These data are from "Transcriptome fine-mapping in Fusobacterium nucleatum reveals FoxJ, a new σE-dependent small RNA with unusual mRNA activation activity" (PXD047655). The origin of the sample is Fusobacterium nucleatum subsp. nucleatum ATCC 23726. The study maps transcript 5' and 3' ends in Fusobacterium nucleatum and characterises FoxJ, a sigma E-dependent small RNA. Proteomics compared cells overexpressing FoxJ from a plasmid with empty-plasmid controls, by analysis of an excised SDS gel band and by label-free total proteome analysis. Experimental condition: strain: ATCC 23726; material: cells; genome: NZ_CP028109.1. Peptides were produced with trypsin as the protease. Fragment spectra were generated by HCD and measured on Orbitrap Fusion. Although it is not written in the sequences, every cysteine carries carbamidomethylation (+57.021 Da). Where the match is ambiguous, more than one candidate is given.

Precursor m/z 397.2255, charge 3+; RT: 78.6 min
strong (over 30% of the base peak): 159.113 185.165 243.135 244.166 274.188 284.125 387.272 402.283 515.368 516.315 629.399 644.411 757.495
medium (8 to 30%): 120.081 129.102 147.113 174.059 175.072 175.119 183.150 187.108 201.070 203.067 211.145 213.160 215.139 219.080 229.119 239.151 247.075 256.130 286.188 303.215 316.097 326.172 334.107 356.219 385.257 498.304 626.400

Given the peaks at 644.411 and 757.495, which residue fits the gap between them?
The spacing of 113.084 matches leucine or isoleucine (L/I), whose residue mass is 113.084.

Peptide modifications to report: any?
Negative.

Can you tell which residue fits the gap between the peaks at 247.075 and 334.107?
The distance between the peaks is 87.032, which fits the residue mass of serine (S), 87.032.

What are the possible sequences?
MDSVLELVRK, very high, 99%

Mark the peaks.
m/z 129.102: y1-H2O
m/z 147.113: y1
m/z 219.080: a2
m/z 247.075: b2
m/z 286.188: y2-NH3
m/z 303.215: y2
m/z 316.097: b3-H2O
m/z 334.107: b3
m/z 356.219: int(LEL)
m/z 385.257: y3-NH3
m/z 402.283: y3
m/z 498.304: int(ELVR)
m/z 515.368: y4
m/z 626.400: y5-H2O
m/z 644.411: y5
m/z 757.495: y6

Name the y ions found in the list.
y1, y2, y3, y4, y5 and y6.

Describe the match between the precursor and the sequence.
That is an error of +0.9 ppm, since the calculated m/z is 397.2252.

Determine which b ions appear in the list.
b2 and b3.

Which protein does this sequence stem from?
Pole-localizer protein TmaR (tmaR, Q8RG97), residues 1 to 10.